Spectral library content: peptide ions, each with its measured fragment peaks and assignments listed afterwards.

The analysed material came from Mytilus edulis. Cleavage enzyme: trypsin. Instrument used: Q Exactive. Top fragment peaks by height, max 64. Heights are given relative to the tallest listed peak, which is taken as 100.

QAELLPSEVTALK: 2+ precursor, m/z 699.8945
101.071 5 a1
102.055 7 E immonium
110.071 6
120.080 9
129.102 10 y1-H2O
130.086 4 y1-NH3
136.075 17
147.112 9 y1
154.096 7
155.081 12
172.107 12 a2
175.118 11
182.091 14 b2-H2O
183.076 8 b2-NH3
183.111 5 internal VT-H2O
199.107 5
200.102 16 b2
201.122 6 internal VT
227.102 7
229.117 13 internal EV
235.106 10
243.133 8 internal EL
260.196 4 y2
296.125 6 internal PSE-H2O
311.133 14 b3-H2O
312.117 22 b3-NH3
314.133 10 internal PSE
314.169 5 internal AEL
329.144 25 b3
331.232 6 y3
379.197 5
397.206 12
403.229 9
413.200 13 internal PSEV
422.742 5 y8 2+
424.217 18 b4-H2O
425.201 13 b4-NH3
432.278 13 y4
442.228 9 b4
496.237 5
514.244 5 internal PSEVT
518.254 4
531.349 6 y5
537.301 12 b5-H2O
567.273 10
585.284 13 internal PSEVTA
656.353 5
665.323 8
670.373 5
690.884 11 precursor-H2O 2+
720.356 6
747.422 5 y7
766.369 9
826.456 5 y8-H2O
844.472 100 y8
863.384 5
880.411 17
957.556 21 y9
1043.471 7
1070.638 9 y10
1100.494 12
1171.533 9
1199.684 10 y11
1286.557 6
Match confidence: 99%

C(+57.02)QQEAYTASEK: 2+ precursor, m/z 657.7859
101.071 16 Q immonium
102.055 11 E immonium
129.102 86 y1-H2O
130.086 22 y1-NH3
131.118 51
133.043 53 a1
136.076 22 Y immonium
143.118 15
144.012 12
147.113 40 y1
161.038 14
171.112 31
175.119 12
178.064 87
181.060 20
198.088 14
212.103 13
214.119 11
225.123 29
226.155 12
230.115 10
240.098 14
240.133 18
242.150 55
244.129 10
244.165 54
258.145 14 y2-H2O
261.155 46
271.087 10 b2-H2O
272.069 26 b2-NH3
276.156 10 y2
284.197 63
289.096 53 b2
345.140 10
363.188 43 y3
372.261 26
374.240 32
417.156 11 b3
434.225 26 y4
444.208 17
472.204 14
487.325 13
501.301 16
535.271 38 y5
555.242 15
573.255 12
583.297 10
583.790 18
592.302 23
630.344 24
684.283 12
698.336 32 y6
702.298 13
729.413 16
769.370 45 y7
843.455 22
880.405 10 y8-H2O
898.413 41 y8
972.496 25
1009.453 32 y9-NH3
1026.475 36 y9
1073.546 100
1137.504 12 y10-NH3
1184.580 10
Match confidence: 99%